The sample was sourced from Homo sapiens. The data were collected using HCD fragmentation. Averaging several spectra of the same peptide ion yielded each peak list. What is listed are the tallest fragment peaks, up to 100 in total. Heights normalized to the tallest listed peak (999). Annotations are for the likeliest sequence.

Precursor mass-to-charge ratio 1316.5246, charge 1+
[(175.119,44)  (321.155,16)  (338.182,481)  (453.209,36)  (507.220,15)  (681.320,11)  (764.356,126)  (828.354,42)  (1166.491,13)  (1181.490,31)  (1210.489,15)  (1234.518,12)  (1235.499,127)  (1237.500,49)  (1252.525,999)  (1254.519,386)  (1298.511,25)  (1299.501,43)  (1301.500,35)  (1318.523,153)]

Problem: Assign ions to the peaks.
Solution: 175.119 -> y1 | 338.182 -> y2 | 453.209 -> y3 | 681.320 -> y5 | 828.354 -> y6 | 764.356 -> y6-CH4SO | 1252.525 -> precursor-CH4SO | 1298.511 -> precursor-H2O | 1299.501 -> precursor-NH3

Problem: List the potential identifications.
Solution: NMQDM(ox)VEDYR
How sure: 98%
Not ruled out: n/a

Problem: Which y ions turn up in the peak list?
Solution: y1, y2, y3, y5 and y6.

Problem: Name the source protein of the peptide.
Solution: Keratin, type II cytoskeletal 1 (KRT1, P04264), residues 258 to 267.

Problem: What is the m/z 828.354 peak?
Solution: m/z 828.354 corresponds to y6, i.e. the last 6 residues (MVEDYR), charge 1+.